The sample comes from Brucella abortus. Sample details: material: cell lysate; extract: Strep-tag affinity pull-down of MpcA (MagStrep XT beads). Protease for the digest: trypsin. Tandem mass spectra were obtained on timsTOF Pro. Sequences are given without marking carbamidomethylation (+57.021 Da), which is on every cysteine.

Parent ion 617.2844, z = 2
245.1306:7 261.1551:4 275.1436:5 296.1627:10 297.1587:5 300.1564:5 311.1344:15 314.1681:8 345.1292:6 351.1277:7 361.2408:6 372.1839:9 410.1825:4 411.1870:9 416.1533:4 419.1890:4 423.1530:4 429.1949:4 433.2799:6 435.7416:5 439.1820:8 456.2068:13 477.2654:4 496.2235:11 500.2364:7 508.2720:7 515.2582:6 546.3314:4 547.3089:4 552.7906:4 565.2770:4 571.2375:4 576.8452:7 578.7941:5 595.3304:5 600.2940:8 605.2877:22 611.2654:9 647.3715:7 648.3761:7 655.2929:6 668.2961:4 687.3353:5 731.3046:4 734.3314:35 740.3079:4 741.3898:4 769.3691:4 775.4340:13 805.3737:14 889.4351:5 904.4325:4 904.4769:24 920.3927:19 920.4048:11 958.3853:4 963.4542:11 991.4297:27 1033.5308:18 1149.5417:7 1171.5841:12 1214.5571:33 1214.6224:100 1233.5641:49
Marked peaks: 1233.5641 parent; 734.3314 y6; 991.4297 y9; 605.2877 y5; 920.3927 y8; 805.3737 y7; 496.2235 y9 2+; 296.1627 b3-H2O; 411.1870 b4-H2O; 372.1839 y3-H2O; 611.2654 b6-H2O; 314.1681 b3; 500.2364 b5; 300.1564 int. LAD; 261.1551 y2; 429.1949 b4
Suggested sequence: Q(deam)LADAESQENK
Confidence in the match: secure
Modifications: deamidation on Q1; Theoretical neutral mass: 1232.5521 Da; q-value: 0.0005; Protein: Chaperone protein ClpB (clpB, Q57B27); Taxon: Brucella abortus; Precursor neutral mass: 1232.554 Da